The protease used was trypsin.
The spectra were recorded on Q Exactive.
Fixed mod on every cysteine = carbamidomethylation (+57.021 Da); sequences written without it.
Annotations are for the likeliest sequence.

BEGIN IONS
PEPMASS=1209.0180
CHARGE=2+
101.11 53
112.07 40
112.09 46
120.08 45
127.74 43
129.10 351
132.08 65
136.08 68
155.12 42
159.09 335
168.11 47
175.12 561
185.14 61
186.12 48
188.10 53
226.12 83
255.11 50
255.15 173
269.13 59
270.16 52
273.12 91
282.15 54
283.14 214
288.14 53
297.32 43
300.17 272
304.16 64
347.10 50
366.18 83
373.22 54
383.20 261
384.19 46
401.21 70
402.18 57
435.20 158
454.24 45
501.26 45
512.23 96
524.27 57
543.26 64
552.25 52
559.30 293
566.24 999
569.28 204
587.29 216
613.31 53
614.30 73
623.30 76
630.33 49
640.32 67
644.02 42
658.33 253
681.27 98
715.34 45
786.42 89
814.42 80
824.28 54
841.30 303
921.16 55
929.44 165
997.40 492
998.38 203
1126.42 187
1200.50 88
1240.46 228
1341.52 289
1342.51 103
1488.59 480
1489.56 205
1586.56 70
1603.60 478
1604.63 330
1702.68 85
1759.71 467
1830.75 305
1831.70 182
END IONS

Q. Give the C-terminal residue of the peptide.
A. Arginine, i.e. R.

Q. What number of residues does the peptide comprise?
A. Residue count: 21.

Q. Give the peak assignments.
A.
- y(1) +R, 175.12
- y(2) +E, 304.16
- y(3) +M, 435.20
- y(4) +M, 566.24
- y(5) +D, 681.27
- y(6) +C, 841.30
- y(8) +GV, 997.40
- y(9) +E, 1126.42
- y(10) +N, 1240.46
- y(11) +T, 1341.52
- y(12) +F, 1488.59
- y(13) +D, 1603.60
- y(14) +V, 1702.68
- y(15) +G, 1759.71
- y(16) +A, 1830.75
- b(2) +KG, 186.12
- b(3) +N, 300.17
- b(4) +T, 401.21
- b(5) +W, 587.29
- b(6) +A, 658.33
- b(7) +G, 715.34
- b(8) +V, 814.42
- b(9) +D, 929.44
- y(6)-NH3, 824.28
- b(2)-H2O, 168.11
- b(3)-H2O, 282.15
- b(3)-NH3, 283.14
- b(4)-H2O, 383.20
- b(4)-NH3, 384.19
- b(5)-H2O, 569.28
- b(6)-H2O, 640.32
- a(1), 101.11
- a(4), 373.22
- a(5), 559.30
- a(6), 630.33
- a(8), 786.42
- precursor-NH3++, 1200.50
- int GNT-H2O, 255.11
- int GNT, 273.12
- int TW, 288.14
- int NTW, 402.18
- imm R-NH3, 112.09
- imm F, 120.08
- imm W, 159.09

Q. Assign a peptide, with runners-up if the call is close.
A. KGNTWAGVDFTNEGVCDMMER (99%)

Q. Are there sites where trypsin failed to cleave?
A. The chain stayed uncut after K1, which makes 1.

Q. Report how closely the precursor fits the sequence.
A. That is an error of -1.3 ppm, since the calculated m/z is 1209.0196.

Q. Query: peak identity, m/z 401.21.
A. The peak at m/z 401.21 comes from b(4), that is, the first 4 residues (KGNT), charge 1+.